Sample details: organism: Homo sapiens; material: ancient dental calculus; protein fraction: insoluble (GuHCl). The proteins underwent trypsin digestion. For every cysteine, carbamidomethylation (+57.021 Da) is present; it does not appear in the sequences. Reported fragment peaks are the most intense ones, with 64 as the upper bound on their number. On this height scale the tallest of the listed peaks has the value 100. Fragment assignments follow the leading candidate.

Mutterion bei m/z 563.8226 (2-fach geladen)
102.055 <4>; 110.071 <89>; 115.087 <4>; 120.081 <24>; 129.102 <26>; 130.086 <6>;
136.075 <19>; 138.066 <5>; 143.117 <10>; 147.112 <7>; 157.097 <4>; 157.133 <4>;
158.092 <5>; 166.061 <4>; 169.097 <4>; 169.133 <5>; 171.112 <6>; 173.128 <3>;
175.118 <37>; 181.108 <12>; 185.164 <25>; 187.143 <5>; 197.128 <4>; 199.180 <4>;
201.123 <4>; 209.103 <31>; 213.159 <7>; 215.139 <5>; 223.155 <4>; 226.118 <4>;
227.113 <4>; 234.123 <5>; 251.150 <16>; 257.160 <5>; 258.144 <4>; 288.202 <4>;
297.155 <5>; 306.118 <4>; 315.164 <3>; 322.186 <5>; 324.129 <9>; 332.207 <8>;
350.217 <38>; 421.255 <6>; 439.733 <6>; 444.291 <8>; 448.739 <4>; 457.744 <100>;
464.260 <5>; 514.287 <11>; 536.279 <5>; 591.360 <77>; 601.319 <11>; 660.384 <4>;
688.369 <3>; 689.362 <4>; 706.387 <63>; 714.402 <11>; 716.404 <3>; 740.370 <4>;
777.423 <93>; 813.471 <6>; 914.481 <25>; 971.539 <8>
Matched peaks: y1 (175.118), y4 (444.291), y5 (591.360), y6 (706.387), y7 (777.423), y8 (914.481), y8++ (457.744), y9++ (514.287), b2 (213.159), b3 (350.217), b4 (421.255), b5 (536.279), b7 (740.370), y1-NH3 (158.092), y2-NH3 (257.160), y6-NH3 (689.362), b3-H2O (332.207), a2 (185.164), internal GI-CO (143.117), internal GI (171.112), internal HA-CO (181.108), internal HA (209.103), internal LH-CO (223.155), internal LH (251.150), internal LHA (322.186), internal HAN(deam) (324.129), immonium H (110.071), immonium F (120.081)
First choice: VLHAN(deam)FGIVR - 0.99
Mods: deamidation on N5
Calculated monoisotopic mass: 1125.6295 Da
Bonds covered: 8 of 9
Neutral mass: 1125.631 Da
Order taken from the database: I8-V9